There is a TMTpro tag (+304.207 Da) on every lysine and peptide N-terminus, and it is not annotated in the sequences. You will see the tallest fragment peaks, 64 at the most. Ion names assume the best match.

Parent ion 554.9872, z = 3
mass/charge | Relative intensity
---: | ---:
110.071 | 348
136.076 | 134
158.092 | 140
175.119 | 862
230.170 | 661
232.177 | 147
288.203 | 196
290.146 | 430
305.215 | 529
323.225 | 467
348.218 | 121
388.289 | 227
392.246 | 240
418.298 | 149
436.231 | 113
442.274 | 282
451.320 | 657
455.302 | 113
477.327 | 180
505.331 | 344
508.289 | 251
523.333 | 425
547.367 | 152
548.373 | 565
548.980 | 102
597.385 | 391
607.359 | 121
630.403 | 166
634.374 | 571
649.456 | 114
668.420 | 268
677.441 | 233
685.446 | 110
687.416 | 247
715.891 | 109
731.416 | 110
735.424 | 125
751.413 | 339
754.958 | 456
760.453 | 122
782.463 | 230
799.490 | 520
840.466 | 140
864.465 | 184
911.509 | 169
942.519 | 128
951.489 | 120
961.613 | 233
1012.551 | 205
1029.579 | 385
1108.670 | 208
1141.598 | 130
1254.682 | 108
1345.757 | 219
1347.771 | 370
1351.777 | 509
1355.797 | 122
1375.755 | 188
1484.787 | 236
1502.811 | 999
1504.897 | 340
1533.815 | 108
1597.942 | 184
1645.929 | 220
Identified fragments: 175.119 y1; 288.203 y2; 685.446 y6; 799.490 y7; 1029.579 y9; 392.246 b1; 505.331 b2; 634.374 b3; 735.424 b4; 864.465 b5; 1375.755 b10; 158.092 y1-NH3; 597.385 y5-NH3; 668.420 y6-NH3; 782.463 y7-NH3; 911.509 y8-NH3; 1012.551 y9-NH3; 1141.598 y10-NH3; 1254.682 y11-NH3; 548.980 precursor-H2O(3+); 305.215 intact tag
Interpretation: SLETENAGLRLR - 0.99
PTMs: only the fixed ones | Theoretical neutral mass: 1661.9385 Da | Bond coverage: 8 of 11 | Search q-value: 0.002 | Protein: Prelamin-A/C (Lmna, P48678) | Order taken from the database: A7-R10

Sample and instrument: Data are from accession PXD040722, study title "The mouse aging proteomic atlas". Material from Mus musculus was analysed. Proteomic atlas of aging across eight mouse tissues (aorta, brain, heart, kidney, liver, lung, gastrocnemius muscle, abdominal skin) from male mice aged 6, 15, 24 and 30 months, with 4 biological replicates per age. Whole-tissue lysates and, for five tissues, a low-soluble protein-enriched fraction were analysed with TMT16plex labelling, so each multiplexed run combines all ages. The digestion used trypsin. Data acquired on Orbitrap Fusion Lumos.